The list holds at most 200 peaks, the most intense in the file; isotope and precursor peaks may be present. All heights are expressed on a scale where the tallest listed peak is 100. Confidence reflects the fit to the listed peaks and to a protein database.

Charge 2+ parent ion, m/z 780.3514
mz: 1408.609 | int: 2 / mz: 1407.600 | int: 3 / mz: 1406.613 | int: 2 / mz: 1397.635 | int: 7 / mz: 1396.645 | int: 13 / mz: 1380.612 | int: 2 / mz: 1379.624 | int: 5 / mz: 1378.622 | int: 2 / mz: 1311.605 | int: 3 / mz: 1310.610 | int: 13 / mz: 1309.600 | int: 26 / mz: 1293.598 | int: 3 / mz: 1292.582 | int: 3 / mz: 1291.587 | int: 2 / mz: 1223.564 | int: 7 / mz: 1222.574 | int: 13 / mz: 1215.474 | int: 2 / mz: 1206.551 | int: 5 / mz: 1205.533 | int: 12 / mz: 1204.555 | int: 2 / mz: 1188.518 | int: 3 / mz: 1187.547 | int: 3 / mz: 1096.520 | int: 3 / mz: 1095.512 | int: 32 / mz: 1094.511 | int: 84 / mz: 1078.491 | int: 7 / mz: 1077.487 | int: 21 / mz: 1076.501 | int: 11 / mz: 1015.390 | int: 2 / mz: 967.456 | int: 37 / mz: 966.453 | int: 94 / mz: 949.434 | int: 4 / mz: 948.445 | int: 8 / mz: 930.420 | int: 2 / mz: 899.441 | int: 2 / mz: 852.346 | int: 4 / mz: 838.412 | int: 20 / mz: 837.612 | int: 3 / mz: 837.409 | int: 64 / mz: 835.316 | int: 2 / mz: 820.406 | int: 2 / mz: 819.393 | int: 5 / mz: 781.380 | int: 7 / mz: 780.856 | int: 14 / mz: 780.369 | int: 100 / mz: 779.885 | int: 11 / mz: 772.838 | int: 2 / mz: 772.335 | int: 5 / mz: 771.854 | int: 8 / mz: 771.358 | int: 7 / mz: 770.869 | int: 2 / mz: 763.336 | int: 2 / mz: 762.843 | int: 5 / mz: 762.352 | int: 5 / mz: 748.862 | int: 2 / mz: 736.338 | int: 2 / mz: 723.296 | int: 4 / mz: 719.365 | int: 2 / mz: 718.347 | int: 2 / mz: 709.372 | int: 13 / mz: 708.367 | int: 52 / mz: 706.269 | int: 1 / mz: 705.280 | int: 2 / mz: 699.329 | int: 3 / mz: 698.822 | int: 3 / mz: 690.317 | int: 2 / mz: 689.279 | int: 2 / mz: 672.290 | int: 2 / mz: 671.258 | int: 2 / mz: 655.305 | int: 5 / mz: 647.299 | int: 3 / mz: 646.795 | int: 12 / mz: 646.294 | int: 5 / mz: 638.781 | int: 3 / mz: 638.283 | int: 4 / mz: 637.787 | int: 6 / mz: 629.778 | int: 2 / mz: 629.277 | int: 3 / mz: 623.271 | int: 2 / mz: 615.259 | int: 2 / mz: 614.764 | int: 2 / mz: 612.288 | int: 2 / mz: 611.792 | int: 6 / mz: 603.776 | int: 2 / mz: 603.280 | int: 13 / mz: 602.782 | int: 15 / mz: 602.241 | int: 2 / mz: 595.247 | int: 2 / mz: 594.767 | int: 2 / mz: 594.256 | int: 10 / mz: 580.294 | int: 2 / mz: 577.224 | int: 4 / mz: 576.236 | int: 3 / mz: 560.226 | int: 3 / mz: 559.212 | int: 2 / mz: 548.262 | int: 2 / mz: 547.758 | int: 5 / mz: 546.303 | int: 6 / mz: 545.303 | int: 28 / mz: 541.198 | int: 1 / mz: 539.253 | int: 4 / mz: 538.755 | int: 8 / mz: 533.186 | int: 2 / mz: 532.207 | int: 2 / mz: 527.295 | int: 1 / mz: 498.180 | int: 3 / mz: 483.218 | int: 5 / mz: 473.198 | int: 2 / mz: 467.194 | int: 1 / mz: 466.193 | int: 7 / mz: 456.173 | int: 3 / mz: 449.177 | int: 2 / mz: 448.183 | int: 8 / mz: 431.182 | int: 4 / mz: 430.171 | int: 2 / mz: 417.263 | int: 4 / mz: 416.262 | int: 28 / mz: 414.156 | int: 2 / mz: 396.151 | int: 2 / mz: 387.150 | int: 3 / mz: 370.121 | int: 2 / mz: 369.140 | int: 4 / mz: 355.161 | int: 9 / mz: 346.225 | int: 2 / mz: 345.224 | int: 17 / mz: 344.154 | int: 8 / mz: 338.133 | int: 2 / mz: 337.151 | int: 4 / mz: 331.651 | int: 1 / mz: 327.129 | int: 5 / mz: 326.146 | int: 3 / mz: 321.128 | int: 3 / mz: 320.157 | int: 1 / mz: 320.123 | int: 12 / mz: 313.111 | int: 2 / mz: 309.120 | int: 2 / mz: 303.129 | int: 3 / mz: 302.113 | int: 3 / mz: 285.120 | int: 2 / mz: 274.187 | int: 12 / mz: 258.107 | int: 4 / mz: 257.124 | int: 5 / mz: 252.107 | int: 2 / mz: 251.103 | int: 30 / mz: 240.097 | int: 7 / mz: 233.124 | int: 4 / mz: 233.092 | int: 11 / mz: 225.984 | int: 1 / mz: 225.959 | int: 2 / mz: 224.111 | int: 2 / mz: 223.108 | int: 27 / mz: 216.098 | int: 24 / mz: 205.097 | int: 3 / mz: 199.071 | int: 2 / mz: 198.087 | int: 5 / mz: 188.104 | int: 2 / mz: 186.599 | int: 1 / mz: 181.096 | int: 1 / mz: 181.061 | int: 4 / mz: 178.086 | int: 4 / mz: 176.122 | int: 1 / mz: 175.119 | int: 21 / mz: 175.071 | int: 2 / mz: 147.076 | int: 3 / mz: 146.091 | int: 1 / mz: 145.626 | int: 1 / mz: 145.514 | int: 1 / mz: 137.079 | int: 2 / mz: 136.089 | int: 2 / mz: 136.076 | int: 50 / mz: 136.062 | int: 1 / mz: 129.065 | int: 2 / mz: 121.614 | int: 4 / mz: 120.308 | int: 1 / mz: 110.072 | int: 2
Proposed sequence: YSSQQEEYEAAVR
How sure: very high, 99%
PTMs: none
Theoretical neutral mass: 1558.6900 Da
Precursor mass error: -1.1 ppm
Intensity explained: 73%
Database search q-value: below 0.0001
Observed mass: 1558.688 Da
Order taken from the database: none
Fragment annotation: imm. Y = 136.076 | imm. Y 13C = 137.079 | internal SS-CO = 147.076 | internal SS = 175.071 | y1 = 175.119 | y1 13C = 176.122 | internal SQ-CO = 188.104 | internal SQ-H2O = 198.087 | internal SQ = 216.098 | a2 = 223.108 | a2 13C = 224.111 | b2-H2O = 233.092 | internal QE-H2O = 240.097 | b2 = 251.103 | b2 13C = 252.107 | internal QQ = 257.124 | internal QE = 258.107 | y2 = 274.187 | internal SSQ-H2O = 285.120 | internal SSQ = 303.129 | b3-H2O = 320.123 | b3-H2O 13C = 321.128 | internal SQQ-H2O = 326.146 | b3 = 338.133 | internal SQQ = 344.154 | y3 = 345.224 | y3 13C = 346.225 | internal QEE-H2O = 369.140 | internal QEE = 387.150 | y4 = 416.262 | y4 13C = 417.263 | b4-H2O = 448.183 | b4 = 466.193 | b4 13C = 467.194 | internal SQQE = 473.198 | y5-H2O = 527.295 | y9-H2O 2+ = 538.755 | y9-H2O 2+ 13C = 539.253 | y5 = 545.303 | y5 13C = 546.303 | y9 2+ = 547.758 | y9 2+ 13C = 548.262 | b5-H2O = 576.236 | b5-NH3 = 577.224 | b5 = 594.256 | y10-H2O 2+ = 602.782 | y10-H2O 2+ 13C = 603.280 | y10 2+ = 611.792 | y10 2+ 13C = 612.288 | y11-H2O 2+ = 646.294 | y11-NH3 2+ = 646.795 | y11-NH3 2+ 13C = 647.299 | y11 2+ = 655.305 | y12 2+ = 698.822 | y12 2+ 13C = 699.329 | b6-H2O = 705.280 | b6-NH3 = 706.269 | y6 = 708.367 | y6 13C = 709.372 | b6 = 723.296 | y7-H2O = 819.393 | b7-NH3 = 835.316 | y7 = 837.409 | y7 13C = 838.412 | b7 = 852.346 | y8-H2O = 948.445 | y8-NH3 = 949.434 | y8 = 966.453 | y8 13C = 967.456 | b8 = 1015.390 | y9-H2O = 1076.501 | y9-NH3 = 1077.487 | y9-NH3 13C = 1078.491 | y9 = 1094.511 | y9 13C = 1095.512 | y9 13C2 = 1096.520 | y10-H2O = 1204.555 | y10-NH3 = 1205.533 | b10 = 1215.474 | y10 = 1222.574 | y11-H2O = 1291.587 | y11-NH3 = 1292.582 | y11 = 1309.600 | y11 13C = 1310.610 | y11 13C2 = 1311.605 | y12-H2O = 1378.622 | y12 = 1396.645

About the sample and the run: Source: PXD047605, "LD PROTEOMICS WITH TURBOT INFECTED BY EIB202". Organism: Scophthalmus maximus. Sample conditions: material: liver lipid droplets; time: 48 hours post-injection; treatment: PBS injection (control). Proteolytic enzyme: trypsin. The measurements used Q Exactive HF as the mass spectrometer and HCD for fragmentation.